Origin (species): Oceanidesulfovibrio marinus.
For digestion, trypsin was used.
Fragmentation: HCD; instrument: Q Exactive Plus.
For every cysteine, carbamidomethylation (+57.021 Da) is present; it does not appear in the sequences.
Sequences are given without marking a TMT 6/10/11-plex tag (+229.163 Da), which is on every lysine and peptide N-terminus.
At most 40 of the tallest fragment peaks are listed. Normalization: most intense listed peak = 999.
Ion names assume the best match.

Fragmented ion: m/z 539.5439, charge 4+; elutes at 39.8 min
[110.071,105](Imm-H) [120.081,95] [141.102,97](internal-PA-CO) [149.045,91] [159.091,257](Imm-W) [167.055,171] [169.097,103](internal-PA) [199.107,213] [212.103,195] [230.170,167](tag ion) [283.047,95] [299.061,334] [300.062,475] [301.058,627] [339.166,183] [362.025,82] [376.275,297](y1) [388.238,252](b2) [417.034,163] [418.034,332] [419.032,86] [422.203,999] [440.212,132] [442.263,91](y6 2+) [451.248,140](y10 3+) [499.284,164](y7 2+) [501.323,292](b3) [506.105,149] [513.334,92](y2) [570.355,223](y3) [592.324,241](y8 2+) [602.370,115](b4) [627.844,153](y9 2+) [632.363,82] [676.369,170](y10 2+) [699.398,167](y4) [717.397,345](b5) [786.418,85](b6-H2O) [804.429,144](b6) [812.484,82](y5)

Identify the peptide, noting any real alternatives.
SALTDSPAWNALEGHK (99%)

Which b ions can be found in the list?
b2, b3, b4, b5 and b6.

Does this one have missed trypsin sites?
The peptide contains none.

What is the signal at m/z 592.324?
Ion: y8 2+. m/z: 592.324. Corresponds to the last 8 residues (WNALEGHK), charge 2+.